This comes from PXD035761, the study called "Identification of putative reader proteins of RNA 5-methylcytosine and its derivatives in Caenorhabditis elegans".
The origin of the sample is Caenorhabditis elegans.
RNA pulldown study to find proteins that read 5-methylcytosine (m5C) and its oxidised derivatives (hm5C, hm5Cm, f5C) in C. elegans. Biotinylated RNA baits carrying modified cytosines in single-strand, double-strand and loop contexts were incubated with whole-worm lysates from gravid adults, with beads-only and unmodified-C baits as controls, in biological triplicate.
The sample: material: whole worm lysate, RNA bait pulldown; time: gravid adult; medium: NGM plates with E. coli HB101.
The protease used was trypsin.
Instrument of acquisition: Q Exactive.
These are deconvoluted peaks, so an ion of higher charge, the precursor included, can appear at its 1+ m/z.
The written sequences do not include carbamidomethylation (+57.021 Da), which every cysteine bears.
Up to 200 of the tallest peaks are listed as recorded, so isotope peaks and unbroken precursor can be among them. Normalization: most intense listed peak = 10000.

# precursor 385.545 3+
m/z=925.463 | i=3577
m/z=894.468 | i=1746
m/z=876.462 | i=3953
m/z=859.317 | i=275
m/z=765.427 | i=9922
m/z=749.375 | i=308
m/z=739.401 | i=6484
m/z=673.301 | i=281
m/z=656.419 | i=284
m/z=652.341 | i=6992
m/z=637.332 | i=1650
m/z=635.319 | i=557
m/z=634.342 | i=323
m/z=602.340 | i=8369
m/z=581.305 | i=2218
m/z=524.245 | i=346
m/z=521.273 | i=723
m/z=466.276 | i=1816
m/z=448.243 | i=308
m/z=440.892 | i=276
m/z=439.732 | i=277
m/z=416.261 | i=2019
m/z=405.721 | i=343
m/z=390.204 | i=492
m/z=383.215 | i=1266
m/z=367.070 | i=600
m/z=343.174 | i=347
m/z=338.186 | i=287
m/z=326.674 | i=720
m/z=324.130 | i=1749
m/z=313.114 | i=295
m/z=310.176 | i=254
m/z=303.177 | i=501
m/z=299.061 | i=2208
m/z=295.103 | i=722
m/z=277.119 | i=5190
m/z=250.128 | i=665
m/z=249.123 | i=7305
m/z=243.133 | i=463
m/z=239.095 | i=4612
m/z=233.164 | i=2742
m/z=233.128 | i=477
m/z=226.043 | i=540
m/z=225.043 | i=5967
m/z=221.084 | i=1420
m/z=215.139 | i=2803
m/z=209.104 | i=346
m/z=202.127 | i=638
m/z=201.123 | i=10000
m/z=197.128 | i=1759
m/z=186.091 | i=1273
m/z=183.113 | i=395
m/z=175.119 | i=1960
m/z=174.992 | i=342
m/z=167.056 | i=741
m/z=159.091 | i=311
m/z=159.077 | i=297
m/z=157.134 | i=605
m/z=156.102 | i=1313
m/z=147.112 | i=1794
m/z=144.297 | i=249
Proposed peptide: IFELADRYK (firm, 99%)
Mods: none; Elemental formula: C54H83N13O15; Calculated mass: 1153.6132 Da; Bonds covered: 8 of 8; Order taken from the database: none
Peak annotations:
y1: 147.11
a2: 233.16
y2: 310.18
y5^2: 326.67
internal ADR: 343.17
y6^2: 383.22
b3: 390.20
y3: 466.28
y8^2: 521.27
y4: 581.31
y5-NH3: 635.32
y5: 652.34
y6: 765.43
y7-H2O: 876.46
y7: 894.47